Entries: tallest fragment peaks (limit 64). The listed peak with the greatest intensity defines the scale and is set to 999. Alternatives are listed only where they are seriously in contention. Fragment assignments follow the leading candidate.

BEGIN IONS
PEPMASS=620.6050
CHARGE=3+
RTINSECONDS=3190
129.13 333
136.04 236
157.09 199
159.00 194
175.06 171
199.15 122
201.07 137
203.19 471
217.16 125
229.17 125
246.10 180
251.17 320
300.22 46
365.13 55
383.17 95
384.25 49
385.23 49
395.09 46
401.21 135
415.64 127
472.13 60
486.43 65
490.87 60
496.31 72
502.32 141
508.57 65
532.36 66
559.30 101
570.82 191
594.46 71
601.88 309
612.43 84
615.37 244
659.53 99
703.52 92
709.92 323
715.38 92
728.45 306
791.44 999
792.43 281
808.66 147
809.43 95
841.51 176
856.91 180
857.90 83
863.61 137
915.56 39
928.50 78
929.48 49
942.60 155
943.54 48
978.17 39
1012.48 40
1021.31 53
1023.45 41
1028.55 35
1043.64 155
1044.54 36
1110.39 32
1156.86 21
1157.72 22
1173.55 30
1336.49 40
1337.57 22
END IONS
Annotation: 136.04: Y immonium; 157.09: y1-H2O; 159.00: W immonium; 175.06: y1; 229.17: y2-NH3; 246.10: y2; 251.17: a2; 415.64: y7++; 472.13: y4; 559.30: y5; 601.88: y10++; 659.53: y11++; 709.92: y12++; 791.44: y13++; 856.91: y14++; 915.56: b7; 928.50: y8-NH3; 929.48: y8-NH3 iso1; 1012.48: b8-H2O
Top candidate: FMYTDWADRDSPEAR (99%)
Modifications: none
Chemical formula: C81H114N22O27S
Calculated monoisotopic mass: 1858.7944 Da
Bond coverage: 11 of 14
Observed mass: 1858.793 Da
Order not fixed by the main ion series: W6-A7, R9-D10, P12-E13

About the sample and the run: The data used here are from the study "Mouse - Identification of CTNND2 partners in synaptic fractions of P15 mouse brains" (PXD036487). organism=Mus musculus. Sample conditions: strain: Swiss; material: brain synaptic membrane fraction; time: postnatal day 15. Proteolysis was carried out with trypsin. Which instrument and fragmentation? Orbitrap Fusion and HCD. Fragment tolerance: 0.5 m/z.